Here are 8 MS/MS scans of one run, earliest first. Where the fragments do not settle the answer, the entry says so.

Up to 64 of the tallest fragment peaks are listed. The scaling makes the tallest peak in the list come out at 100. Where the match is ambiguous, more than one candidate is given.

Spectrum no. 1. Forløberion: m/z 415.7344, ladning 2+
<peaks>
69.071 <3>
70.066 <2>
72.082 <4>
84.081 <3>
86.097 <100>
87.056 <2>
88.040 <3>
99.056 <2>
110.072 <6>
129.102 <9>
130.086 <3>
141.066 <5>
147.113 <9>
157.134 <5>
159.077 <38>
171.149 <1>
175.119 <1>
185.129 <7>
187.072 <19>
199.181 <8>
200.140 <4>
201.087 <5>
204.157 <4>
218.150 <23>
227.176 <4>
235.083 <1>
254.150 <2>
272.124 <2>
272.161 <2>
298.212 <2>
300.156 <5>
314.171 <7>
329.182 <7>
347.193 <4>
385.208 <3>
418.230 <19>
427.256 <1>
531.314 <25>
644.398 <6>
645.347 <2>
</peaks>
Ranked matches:
1. DAILAEAK	0.95
Modified residues: none
Peak annotations:
<peaks>
69.071 <3> [?]
70.066 <2> [?]
72.082 <4> [?]
84.081 <3> [immonium K-NH3]
86.097 <100> [immonium L/I]
87.056 <2> [?]
88.040 <3> [a1]
99.056 <2> [?]
110.072 <6> [?]
129.102 <9> [y1-H2O]
130.086 <3> [y1-NH3]
141.066 <5> [?]
147.113 <9> [y1]
157.134 <5> [internal AI-CO]
159.077 <38> [a2]
171.149 <1> [?]
175.119 <1> [?]
185.129 <7> [internal AI]
187.072 <19> [b2]
199.181 <8> [internal IL-CO]
200.140 <4> [y2-H2O]
201.087 <5> [internal AE]
204.157 <4> [?]
218.150 <23> [y2]
227.176 <4> [internal IL]
235.083 <1> [?]
254.150 <2> [?]
272.124 <2> [internal AEA]
272.161 <2> [a3]
298.212 <2> [internal AIL]
300.156 <5> [b3]
314.171 <7> [internal LAE]
329.182 <7> [y3-H2O]
347.193 <4> [y3]
385.208 <3> [internal LAEA]
418.230 <19> [y4]
427.256 <1> [internal ILAE]
531.314 <25> [y5]
644.398 <6> [y6]
645.347 <2> [?]
</peaks>

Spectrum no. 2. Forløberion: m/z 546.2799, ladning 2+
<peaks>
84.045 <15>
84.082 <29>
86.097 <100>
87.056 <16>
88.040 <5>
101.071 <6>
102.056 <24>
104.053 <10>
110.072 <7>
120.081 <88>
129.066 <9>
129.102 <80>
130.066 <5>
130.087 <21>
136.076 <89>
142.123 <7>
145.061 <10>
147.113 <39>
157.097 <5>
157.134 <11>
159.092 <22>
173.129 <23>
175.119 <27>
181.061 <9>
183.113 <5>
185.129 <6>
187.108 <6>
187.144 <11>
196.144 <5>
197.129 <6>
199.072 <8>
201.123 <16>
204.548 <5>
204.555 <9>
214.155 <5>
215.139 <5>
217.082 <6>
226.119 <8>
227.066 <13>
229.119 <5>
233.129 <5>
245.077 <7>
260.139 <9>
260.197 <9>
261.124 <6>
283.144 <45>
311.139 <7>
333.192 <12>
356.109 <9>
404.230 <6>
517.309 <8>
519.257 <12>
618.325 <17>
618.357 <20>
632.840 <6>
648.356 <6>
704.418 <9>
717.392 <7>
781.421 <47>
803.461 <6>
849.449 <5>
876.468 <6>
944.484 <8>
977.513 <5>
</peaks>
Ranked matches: not identified

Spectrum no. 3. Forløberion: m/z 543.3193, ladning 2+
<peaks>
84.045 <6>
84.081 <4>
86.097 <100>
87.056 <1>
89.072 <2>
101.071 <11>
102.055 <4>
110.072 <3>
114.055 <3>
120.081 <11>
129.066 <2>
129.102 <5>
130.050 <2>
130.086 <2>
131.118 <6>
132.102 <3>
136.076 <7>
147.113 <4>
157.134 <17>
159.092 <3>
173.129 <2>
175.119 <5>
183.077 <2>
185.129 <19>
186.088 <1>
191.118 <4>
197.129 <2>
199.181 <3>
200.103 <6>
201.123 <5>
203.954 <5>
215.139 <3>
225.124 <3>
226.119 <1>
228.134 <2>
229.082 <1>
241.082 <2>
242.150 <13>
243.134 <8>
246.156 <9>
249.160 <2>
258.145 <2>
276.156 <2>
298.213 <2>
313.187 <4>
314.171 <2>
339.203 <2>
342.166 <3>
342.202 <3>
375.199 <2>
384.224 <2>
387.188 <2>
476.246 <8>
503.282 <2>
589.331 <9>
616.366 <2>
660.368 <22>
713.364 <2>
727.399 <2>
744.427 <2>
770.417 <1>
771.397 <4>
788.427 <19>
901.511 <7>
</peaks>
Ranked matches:
1. ALIQAITEAR	0.99
Modified residues: none
Peak annotations:
<peaks>
84.045 <6> [immonium E-H2O]
84.081 <4> [?]
86.097 <100> [immonium L/I]
87.056 <1> [?]
89.072 <2> [?]
101.071 <11> [immonium Q]
102.055 <4> [immonium E]
110.072 <3> [?]
114.055 <3> [?]
120.081 <11> [?]
129.066 <2> [?]
129.102 <5> [?]
130.050 <2> [?]
130.086 <2> [?]
131.118 <6> [?]
132.102 <3> [?]
136.076 <7> [?]
147.113 <4> [?]
157.134 <17> [a2]
159.092 <3> [?]
173.129 <2> [?]
175.119 <5> [y1]
183.077 <2> [?]
185.129 <19> [b2]
186.088 <1> [?]
191.118 <4> [?]
197.129 <2> [internal IT-H2O]
199.181 <3> [?]
200.103 <6> [internal QA]
201.123 <5> [?]
203.954 <5> [?]
215.139 <3> [internal IT]
225.124 <3> [?]
226.119 <1> [?]
228.134 <2> [?]
229.082 <1> [?]
241.082 <2> [?]
242.150 <13> [internal IQ]
243.134 <8> [?]
246.156 <9> [y2]
249.160 <2> [?]
258.145 <2> [?]
276.156 <2> [?]
298.213 <2> [b3]
313.187 <4> [internal IQA]
314.171 <2> [?]
339.203 <2> [?]
342.166 <3> [?]
342.202 <3> [?]
375.199 <2> [y3]
384.224 <2> [?]
387.188 <2> [?]
476.246 <8> [y4]
503.282 <2> [?]
589.331 <9> [y5]
616.366 <2> [?]
660.368 <22> [y6]
713.364 <2> [?]
727.399 <2> [?]
744.427 <2> [?]
770.417 <1> [y7-H2O]
771.397 <4> [y7-NH3]
788.427 <19> [y7]
901.511 <7> [y8]
</peaks>

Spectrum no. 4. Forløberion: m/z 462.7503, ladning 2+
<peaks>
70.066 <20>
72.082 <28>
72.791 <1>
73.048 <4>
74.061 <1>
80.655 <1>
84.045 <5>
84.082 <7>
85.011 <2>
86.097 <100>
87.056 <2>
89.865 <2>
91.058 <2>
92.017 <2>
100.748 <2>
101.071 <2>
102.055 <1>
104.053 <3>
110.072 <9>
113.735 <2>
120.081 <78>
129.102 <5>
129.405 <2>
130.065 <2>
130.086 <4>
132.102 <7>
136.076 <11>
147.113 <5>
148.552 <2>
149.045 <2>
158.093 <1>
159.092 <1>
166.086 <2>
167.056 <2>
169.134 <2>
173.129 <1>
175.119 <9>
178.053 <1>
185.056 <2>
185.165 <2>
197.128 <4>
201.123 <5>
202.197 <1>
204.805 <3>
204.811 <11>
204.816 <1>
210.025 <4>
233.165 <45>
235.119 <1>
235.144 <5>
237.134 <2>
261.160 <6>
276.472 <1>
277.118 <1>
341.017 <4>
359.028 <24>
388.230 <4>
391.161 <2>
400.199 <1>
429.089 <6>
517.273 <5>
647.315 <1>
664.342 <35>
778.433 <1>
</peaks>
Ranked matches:
1. LFQQFNK	0.25
2. FIFENVR	0.15
3. other	0.60
Another sequence also explains some of the peaks.
Peak annotations for the leading candidate:
<peaks>
70.066 <20> [?]
72.082 <28> [?]
72.791 <1> [?]
73.048 <4> [?]
74.061 <1> [?]
80.655 <1> [?]
84.045 <5> [immonium Q-NH3]
84.082 <7> [immonium K-NH3]
85.011 <2> [?]
86.097 <100> [immonium L/I]
87.056 <2> [immonium N]
89.865 <2> [?]
91.058 <2> [?]
92.017 <2> [?]
100.748 <2> [?]
101.071 <2> [immonium Q]
102.055 <1> [?]
104.053 <3> [?]
110.072 <9> [?]
113.735 <2> [?]
120.081 <78> [immonium F]
129.102 <5> [y1-H2O]
129.405 <2> [?]
130.065 <2> [?]
130.086 <4> [y1-NH3]
132.102 <7> [?]
136.076 <11> [?]
147.113 <5> [y1]
148.552 <2> [?]
149.045 <2> [?]
158.093 <1> [?]
159.092 <1> [?]
166.086 <2> [?]
167.056 <2> [?]
169.134 <2> [?]
173.129 <1> [?]
175.119 <9> [?]
178.053 <1> [?]
185.056 <2> [?]
185.165 <2> [?]
197.128 <4> [?]
201.123 <5> [?]
202.197 <1> [?]
204.805 <3> [?]
204.811 <11> [?]
204.816 <1> [?]
210.025 <4> [?]
233.165 <45> [a2]
235.119 <1> [?]
235.144 <5> [?]
237.134 <2> [?]
261.160 <6> [b2]
276.472 <1> [?]
277.118 <1> [?]
341.017 <4> [?]
359.028 <24> [?]
388.230 <4> [?]
391.161 <2> [?]
400.199 <1> [?]
429.089 <6> [?]
517.273 <5> [b4]
647.315 <1> [b5-NH3]
664.342 <35> [b5]
778.433 <1> [?]
</peaks>

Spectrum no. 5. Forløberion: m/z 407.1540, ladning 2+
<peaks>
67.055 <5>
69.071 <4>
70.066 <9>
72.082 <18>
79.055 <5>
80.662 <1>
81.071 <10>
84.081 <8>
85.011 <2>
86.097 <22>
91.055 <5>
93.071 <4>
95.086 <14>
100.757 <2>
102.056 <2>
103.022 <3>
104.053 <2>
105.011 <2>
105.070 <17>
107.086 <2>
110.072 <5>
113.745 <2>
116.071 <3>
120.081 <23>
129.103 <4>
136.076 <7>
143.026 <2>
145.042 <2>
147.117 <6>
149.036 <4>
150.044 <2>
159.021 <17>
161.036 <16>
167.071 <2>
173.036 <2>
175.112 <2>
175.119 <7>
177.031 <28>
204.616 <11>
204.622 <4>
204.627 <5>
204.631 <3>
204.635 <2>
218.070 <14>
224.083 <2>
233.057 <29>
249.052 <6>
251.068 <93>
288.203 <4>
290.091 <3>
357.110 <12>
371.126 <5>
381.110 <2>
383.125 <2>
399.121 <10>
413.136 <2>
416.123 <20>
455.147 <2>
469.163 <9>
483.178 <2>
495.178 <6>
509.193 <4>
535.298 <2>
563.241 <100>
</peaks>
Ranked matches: no confident match

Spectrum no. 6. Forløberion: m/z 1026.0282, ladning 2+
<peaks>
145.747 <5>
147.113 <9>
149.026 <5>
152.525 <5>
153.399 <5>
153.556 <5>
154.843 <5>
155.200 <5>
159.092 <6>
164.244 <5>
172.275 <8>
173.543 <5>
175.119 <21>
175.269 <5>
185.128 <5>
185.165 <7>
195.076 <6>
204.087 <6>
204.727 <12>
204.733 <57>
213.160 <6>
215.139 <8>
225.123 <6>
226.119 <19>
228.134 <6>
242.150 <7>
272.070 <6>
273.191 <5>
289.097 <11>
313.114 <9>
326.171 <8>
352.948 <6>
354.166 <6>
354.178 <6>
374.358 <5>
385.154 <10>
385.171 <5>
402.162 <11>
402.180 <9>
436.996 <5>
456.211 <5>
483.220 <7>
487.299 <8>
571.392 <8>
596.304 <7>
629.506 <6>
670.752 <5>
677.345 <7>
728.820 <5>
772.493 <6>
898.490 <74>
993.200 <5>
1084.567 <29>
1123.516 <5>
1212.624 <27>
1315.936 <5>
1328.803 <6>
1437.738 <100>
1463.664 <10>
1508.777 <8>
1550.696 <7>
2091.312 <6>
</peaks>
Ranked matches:
1. IVGGSEAPQGAWPWQAQIR	0.90
Modified residues: none
Peak annotations:
<peaks>
145.747 <5> [?]
147.113 <9> [?]
149.026 <5> [?]
152.525 <5> [?]
153.399 <5> [?]
153.556 <5> [?]
154.843 <5> [?]
155.200 <5> [?]
159.092 <6> [immonium W]
164.244 <5> [?]
172.275 <8> [?]
173.543 <5> [?]
175.119 <21> [y1]
175.269 <5> [?]
185.128 <5> [?]
185.165 <7> [a2]
195.076 <6> [?]
204.087 <6> [?]
204.727 <12> [?]
204.733 <57> [?]
213.160 <6> [b2]
215.139 <8> [?]
225.123 <6> [?]
226.119 <19> [internal PQ]
228.134 <6> [?]
242.150 <7> [internal QI]
272.070 <6> [?]
273.191 <5> [?]
289.097 <11> [?]
313.114 <9> [?]
326.171 <8> [?]
352.948 <6> [?]
354.166 <6> [?]
354.178 <6> [internal APQG]
374.358 <5> [?]
385.154 <10> [?]
385.171 <5> [internal SEAP]
402.162 <11> [?]
402.180 <9> [?]
436.996 <5> [?]
456.211 <5> [?]
483.220 <7> [?]
487.299 <8> [y4]
571.392 <8> [?]
596.304 <7> [b7-H2O]
629.506 <6> [?]
670.752 <5> [?]
677.345 <7> [?]
728.820 <5> [?]
772.493 <6> [?]
898.490 <74> [y7]
993.200 <5> [?]
1084.567 <29> [y8]
1123.516 <5> [?]
1212.624 <27> [y10]
1315.936 <5> [?]
1328.803 <6> [?]
1437.738 <100> [y12]
1463.664 <10> [?]
1508.777 <8> [y13]
1550.696 <7> [?]
2091.312 <6> [?]
</peaks>

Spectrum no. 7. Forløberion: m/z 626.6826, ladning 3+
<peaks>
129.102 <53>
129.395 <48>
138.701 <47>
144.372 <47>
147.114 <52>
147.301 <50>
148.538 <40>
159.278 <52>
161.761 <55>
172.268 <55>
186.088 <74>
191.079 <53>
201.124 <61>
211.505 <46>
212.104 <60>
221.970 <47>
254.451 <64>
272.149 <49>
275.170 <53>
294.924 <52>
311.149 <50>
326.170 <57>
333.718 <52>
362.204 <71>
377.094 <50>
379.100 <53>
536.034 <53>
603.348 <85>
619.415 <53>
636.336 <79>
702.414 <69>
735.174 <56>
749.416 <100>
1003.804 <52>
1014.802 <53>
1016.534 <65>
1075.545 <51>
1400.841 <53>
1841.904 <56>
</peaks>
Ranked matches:
1. VPNPLDILGQEVLQSQK	0.99
Modified residues: none
Peak annotations:
<peaks>
129.102 <53> [y1-H2O]
129.395 <48> [?]
138.701 <47> [?]
144.372 <47> [?]
147.114 <52> [y1]
147.301 <50> [?]
148.538 <40> [?]
159.278 <52> [?]
161.761 <55> [?]
172.268 <55> [?]
186.088 <74> [?]
191.079 <53> [?]
201.124 <61> [?]
211.505 <46> [?]
212.104 <60> [?]
221.970 <47> [?]
254.451 <64> [?]
272.149 <49> [?]
275.170 <53> [y2]
294.924 <52> [?]
311.149 <50> [?]
326.170 <57> [internal PLD]
333.718 <52> [?]
362.204 <71> [y3]
377.094 <50> [?]
379.100 <53> [?]
536.034 <53> [?]
603.348 <85> [y5]
619.415 <53> [?]
636.336 <79> [b6]
702.414 <69> [y6]
735.174 <56> [?]
749.416 <100> [b7]
1003.804 <52> [?]
1014.802 <53> [?]
1016.534 <65> [y9]
1075.545 <51> [?]
1400.841 <53> [?]
1841.904 <56> [?]
</peaks>

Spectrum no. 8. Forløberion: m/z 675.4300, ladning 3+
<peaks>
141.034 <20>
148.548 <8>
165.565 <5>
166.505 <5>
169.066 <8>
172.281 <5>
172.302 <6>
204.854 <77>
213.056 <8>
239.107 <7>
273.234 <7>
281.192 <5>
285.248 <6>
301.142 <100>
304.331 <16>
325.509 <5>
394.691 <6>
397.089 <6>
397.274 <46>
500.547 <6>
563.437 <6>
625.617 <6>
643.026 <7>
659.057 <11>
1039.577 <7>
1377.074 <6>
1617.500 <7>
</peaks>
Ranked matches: no confident match

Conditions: Proteins were cut into peptides with trypsin. Spectra were acquired on Q Exactive.